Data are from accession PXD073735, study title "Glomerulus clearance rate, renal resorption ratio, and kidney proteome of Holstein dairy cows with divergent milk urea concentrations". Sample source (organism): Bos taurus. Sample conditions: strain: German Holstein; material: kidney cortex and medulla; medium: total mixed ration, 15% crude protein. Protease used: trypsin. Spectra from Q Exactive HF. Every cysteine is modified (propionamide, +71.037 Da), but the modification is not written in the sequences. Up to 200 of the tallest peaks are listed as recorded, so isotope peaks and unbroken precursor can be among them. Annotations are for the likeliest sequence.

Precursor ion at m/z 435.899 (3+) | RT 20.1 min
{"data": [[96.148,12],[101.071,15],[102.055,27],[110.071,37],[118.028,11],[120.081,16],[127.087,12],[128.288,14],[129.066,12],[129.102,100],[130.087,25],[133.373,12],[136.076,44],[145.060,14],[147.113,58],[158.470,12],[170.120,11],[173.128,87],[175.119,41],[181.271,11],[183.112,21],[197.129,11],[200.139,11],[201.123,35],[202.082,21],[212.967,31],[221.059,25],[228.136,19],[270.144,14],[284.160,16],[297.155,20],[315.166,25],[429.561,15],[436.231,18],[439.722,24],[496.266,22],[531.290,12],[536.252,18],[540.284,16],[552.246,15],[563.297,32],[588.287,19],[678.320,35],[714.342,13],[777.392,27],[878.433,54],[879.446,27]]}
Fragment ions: 129.10 (y1-H2O); 130.09 (y1-NH3); 147.11 (y1); 200.14 (a2); 228.14 (b2); 297.16 (b3-H2O); 315.17 (b3); 439.72 (y7++); 496.27 (y8++); 563.30 (y4); 588.29 (y10-NH3++); 678.32 (y5); 777.39 (y6); 878.43 (y7)
Possible sequences:
  INSITVDNCKK [99%]
Modified residues: only the fixed ones | From protein: Adenylyl cyclase-associated protein 1 (CAP1, Q3SYV4) | Protein positions: 364-374 | Order taken from the database: I1-N2, N8-K10